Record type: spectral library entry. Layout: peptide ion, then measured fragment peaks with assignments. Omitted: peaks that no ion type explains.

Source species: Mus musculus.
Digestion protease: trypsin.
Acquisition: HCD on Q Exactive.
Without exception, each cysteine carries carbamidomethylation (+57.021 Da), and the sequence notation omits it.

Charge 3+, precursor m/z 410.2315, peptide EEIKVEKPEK
86.097 ... 96 = imm L/I
101.107 ... 3 = imm K
102.055 ... 20 = a1
129.102 ... 100 = y1-H2O
130.086 ... 17 = y1-NH3
147.113 ... 29 = y1
187.108 ... 9 = y3^2
199.107 ... 5 = PE-CO internal
226.156 ... 3 = KP internal
227.102 ... 8 = PE internal
231.098 ... 8 = a2
241.082 ... 6 = b2-H2O
242.186 ... 5 = IK internal
258.144 ... 10 = y2-H2O
276.155 ... 11 = y2
355.199 ... 3 = y3-H2O
365.212 ... 3 = y6^2
373.209 ... 22 = y3
404.227 ... 22 = precursor-H2O^3
420.749 ... 4 = y7-NH3^2
429.258 ... 9 = y7^2
485.800 ... 5 = y8^2
501.307 ... 3 = y4
581.327 ... 5 = b5-H2O
630.348 ... 3 = y5
710.371 ... 3 = b6-H2O
729.416 ... 7 = y6
Reliability: almost certain, 99%

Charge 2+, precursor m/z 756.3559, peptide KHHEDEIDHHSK
110.071 ... 100 = imm H
129.102 ... 34 = y1-H2O
147.112 ... 6 = y1
225.098 ... 11 = HS internal
234.145 ... 20 = y2
248.151 ... 11 = b2-H2O
249.097 ... 5 = HE-H2O internal
249.134 ... 12 = b2-NH3
266.161 ... 69 = b2
267.108 ... 11 = HE internal
275.125 ... 36 = HH internal
353.193 ... 7 = y3-H2O
371.204 ... 33 = y3
385.210 ... 17 = b3-H2O
403.222 ... 16 = b3
490.246 ... 5 = y4-H2O
508.262 ... 47 = y4
532.262 ... 7 = b4
614.770 ... 11 = y10-H2O^2
623.288 ... 9 = y5
623.776 ... 46 = y10^2
630.781 ... 4 = b10-H2O^2
639.782 ... 16 = b10^2
640.284 ... 16 = b10^2 iso1
647.288 ... 9 = b5
674.291 ... 10 = b11-H2O^2
674.791 ... 11 = b11-NH3^2
683.302 ... 28 = b11^2
683.800 ... 31 = b11^2 iso1
692.305 ... 83 = y11^2
736.371 ... 4 = y6
747.348 ... 54 = precursor-H2O^2
747.847 ... 55 = precursor-H2O^2 iso1
776.334 ... 4 = b6
865.414 ... 10 = y7
889.410 ... 7 = b7
980.444 ... 15 = y8
1004.442 ... 31 = b8
1091.469 ... 7 = y9-H2O
1109.488 ... 22 = y9
1141.499 ... 21 = b9
1228.542 ... 11 = y10-H2O
1229.524 ... 9 = y10-NH3
1246.545 ... 60 = y10
1278.561 ... 5 = b10
Reliability: almost certain, 99%